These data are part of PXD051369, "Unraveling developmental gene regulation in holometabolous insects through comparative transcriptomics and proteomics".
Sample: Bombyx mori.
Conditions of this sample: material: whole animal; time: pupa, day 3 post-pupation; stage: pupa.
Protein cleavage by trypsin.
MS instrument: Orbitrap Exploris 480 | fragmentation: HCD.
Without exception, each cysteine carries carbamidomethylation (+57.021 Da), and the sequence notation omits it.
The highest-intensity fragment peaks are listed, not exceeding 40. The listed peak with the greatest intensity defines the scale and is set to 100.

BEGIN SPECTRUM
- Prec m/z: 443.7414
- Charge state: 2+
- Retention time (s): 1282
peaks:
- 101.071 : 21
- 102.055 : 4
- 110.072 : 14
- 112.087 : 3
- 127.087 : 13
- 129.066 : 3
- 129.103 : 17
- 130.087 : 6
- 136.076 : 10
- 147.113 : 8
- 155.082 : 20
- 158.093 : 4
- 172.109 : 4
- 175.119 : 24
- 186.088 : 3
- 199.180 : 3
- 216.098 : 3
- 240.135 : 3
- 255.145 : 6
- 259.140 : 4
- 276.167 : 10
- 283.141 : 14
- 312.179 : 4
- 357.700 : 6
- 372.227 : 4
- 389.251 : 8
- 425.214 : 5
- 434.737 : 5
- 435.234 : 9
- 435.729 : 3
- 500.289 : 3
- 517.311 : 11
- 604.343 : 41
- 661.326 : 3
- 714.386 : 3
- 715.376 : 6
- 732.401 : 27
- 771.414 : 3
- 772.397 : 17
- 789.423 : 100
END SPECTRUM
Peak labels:
175.12	y1 +R
276.17	y2 +T
389.25	y3 +I
517.31	y4 +Q
604.34	y5 +S
732.40	y6 +Q
789.42	y7 +G
155.08	b2 +PG
283.14	b3 +Q
158.09	y1-NH3
259.14	y2-NH3
372.23	y3-NH3
500.29	y4-NH3
714.39	y6-H2O
715.38	y6-NH3
357.70	y6-H2O²⁺
771.41	y7-H2O
772.40	y7-NH3
127.09	a2
255.15	a3
434.74	parent-H2O²⁺
186.09	internal GQ
216.10	internal QS
101.07	Q immonium
112.09	R-NH3 immonium
Leading candidate: PGQSQITR [very strong, 99%]
PTMs: none
Elemental formula: C36H63N13O13
Monoisotopic mass: 885.4668 Da
Cleavage: one end was not made by the enzyme
Order not fixed by the main ion series: none